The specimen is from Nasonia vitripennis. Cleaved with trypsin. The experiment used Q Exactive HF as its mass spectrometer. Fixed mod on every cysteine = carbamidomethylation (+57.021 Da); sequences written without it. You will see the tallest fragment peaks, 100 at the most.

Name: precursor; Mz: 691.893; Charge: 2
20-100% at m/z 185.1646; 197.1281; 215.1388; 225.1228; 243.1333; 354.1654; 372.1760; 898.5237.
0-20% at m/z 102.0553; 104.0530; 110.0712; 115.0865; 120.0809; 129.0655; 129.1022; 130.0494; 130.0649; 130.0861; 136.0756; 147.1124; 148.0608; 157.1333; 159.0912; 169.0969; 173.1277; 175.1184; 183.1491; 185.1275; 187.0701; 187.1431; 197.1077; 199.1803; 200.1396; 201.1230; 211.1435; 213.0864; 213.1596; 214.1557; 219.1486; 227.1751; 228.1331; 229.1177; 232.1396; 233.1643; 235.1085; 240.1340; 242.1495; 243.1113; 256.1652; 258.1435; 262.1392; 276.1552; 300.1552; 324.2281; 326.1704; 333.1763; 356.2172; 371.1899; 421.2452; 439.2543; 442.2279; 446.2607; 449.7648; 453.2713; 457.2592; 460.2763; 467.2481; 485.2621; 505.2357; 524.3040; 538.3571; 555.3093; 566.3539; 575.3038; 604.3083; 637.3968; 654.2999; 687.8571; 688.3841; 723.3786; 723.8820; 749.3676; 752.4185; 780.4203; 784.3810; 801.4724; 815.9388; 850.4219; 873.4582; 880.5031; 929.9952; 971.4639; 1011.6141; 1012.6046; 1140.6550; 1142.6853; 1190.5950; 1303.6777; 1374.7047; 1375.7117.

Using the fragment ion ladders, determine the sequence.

Precursor record: m/z 691.893 | charge 2+ | neutral mass 1381.771 Da.

y series (read from the C-terminus; start 19.018, water plus a proton):
y1 147.1124: +128.0946 = K
y2 262.1392: +115.0268 = D
y3 333.1763: +71.0371 = A
y4 446.2607: +113.0844 = L/I
y5 575.3038: +129.0431 = E
y6 688.3841: +113.0803 = L/I
y7 801.4724: +113.0883 = L/I
y8 898.5237: +97.0513 = P
y9 1011.6141: +113.0904 = L/I
y10 1140.6550: +129.0409 = E
Final y -> MH+: 242.12 = tentatively E + L/I, or K + N, order unknown

b-ion series, N-terminus onward, starting at 1.007 (a proton):
b2 243.1333: +242.1260 = tentatively E + L/I, or K + N, order unknown
b3 372.1760: +129.0427 = E
b4 485.2621: +113.0861 = L/I

So far the sequence reads [gap 242.1260]ELPLLELADK, with masses in place of the unread parts. Each L may be isoleucine.

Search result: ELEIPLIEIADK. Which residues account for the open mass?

242.1260 Da is EL, whose residues add up to 242.127.
Whole peptide: calculated 1381.770 Da, measured 1381.771.

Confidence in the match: confident
Fragment ions:
  147.1124 y1
  262.1392 y2
  333.1763 y3
  446.2607 y4
  575.3038 y5
  688.3841 y6
  801.4724 y7
  898.5237 y8
  449.7648 y8++
  1011.6141 y9
  1140.6550 y10
  243.1333 b2
  372.1760 b3
  485.2621 b4
  129.1022 y1-H2O
  130.0861 y1-NH3
  225.1228 b2-H2O
  354.1654 b3-H2O
  467.2481 b4-H2O
  102.0553 a1
  215.1388 a2
  157.1333 int IA-CO
  183.1491 int IP-CO
  185.1275 int IA
  187.0701 int AD
  199.1803 int LI-CO
  211.1435 int IP
  227.1751 int LI
  300.1552 int IAD
  324.2281 int IPL
  356.2172 int LEI
  453.2713 int LEIP
  566.3539 int PLIEI